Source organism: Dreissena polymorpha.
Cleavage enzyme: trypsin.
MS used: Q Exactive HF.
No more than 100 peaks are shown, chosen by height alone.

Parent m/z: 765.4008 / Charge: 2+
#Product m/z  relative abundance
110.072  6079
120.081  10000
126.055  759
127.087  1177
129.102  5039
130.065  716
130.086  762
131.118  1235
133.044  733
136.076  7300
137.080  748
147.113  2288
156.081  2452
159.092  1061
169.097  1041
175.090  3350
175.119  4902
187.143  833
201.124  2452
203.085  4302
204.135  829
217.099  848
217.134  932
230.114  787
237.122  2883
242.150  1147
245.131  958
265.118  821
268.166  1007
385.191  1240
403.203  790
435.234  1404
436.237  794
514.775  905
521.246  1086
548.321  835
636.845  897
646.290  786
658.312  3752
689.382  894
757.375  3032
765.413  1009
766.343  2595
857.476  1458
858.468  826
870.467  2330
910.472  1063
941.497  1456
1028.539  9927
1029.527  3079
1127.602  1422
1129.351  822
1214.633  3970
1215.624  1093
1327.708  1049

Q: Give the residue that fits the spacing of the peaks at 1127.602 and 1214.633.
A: gap=87.031; residue=serine (S); residue mass=87.032

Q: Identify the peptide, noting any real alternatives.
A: AMLSVSALVHSVC(cam)R
Certainty: high, 99%

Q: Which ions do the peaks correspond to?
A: imm H = 110.072, imm C(cam) = 133.044, a2 = 175.090, y1 = 175.119, int LS = 201.124, b2 = 203.085, int ML = 245.131, b4-H2O = 385.191, b4 = 403.203, y9^2+ = 514.775, y4 = 521.246, y5 = 658.312, y6 = 757.375, y7 = 870.467, y8 = 941.497, y9 = 1028.539, y10 = 1127.602, y11 = 1214.633, y12 = 1327.708

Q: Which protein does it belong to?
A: Vitellogenin domain-containing protein (DPMN_085284, A0A9D3YGL5), residues 436 to 449; number of other genes with the same peptide: 1.

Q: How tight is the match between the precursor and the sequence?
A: +1.1 ppm, based on a calculated m/z of 765.4000.

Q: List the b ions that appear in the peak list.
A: b2 and b4.

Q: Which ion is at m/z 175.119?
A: The ion at m/z 175.119 is y1, corresponding to the last residue (R), charge 1+.